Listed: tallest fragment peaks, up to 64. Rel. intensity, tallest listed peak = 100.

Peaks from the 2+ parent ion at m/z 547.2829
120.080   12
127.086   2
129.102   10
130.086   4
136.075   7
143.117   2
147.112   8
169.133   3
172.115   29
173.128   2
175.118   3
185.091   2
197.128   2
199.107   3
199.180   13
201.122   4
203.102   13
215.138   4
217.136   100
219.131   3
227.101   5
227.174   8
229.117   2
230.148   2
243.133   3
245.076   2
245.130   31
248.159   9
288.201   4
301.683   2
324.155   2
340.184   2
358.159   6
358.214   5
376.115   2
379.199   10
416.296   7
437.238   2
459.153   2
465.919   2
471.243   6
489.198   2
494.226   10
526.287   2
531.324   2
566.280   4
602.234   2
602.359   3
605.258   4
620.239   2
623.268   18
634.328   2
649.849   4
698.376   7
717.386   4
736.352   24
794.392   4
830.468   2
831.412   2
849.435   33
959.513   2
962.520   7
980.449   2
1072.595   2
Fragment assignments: 217.136 (a2); 849.435 (y7); 245.130 (b2); 736.352 (y6); 623.268 (y5); 199.180 (int. LL-28); 129.102 (y1-18); 494.226 (y4); 379.199 (y3); 248.159 (y2); 227.174 (int. LL); 147.112 (y1); 962.520 (y8); 358.159 (int. IED); 471.243 (int. LIED); 358.214 (b3); 215.138 (int. IE-28); 130.086 (y1-17); 605.258 (y5-18); 243.133 (int. IE); 376.115 (int. EDM); 489.198 (int. IEDM); 245.076 (int. ED); 230.148 (y2-18)
Candidates:
* MLLIEDMTK (prob. 99%)
Formula: C47H84N10O15S2
Theoretical neutral mass: 1092.5559 Da
Precursor error: -4.3 ppm
Matched intensity: 67%
Backbone bonds with an ion: 8 of 8
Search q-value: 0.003
From protein: Titin (Ttn, A2ASS6)
Peptide ends: one end was not made by the enzyme

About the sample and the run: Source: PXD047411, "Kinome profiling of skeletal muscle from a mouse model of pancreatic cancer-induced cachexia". The sample is from Mus musculus. The study examines how pancreatic cancer-induced cachexia changes the active kinome of skeletal muscle. Mice received orthotopic pancreatic cancer cells or a sham surgery. Quadriceps muscle was collected when tumour-bearing mice showed cachexia and was profiled by kinase inhibitor bead enrichment and LC-MS/MS. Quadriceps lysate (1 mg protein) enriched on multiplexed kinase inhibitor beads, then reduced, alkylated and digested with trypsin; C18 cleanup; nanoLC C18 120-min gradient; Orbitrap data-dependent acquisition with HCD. Digestion protease: trypsin. Spectra were recorded on Q Exactive HF using HCD fragmentation.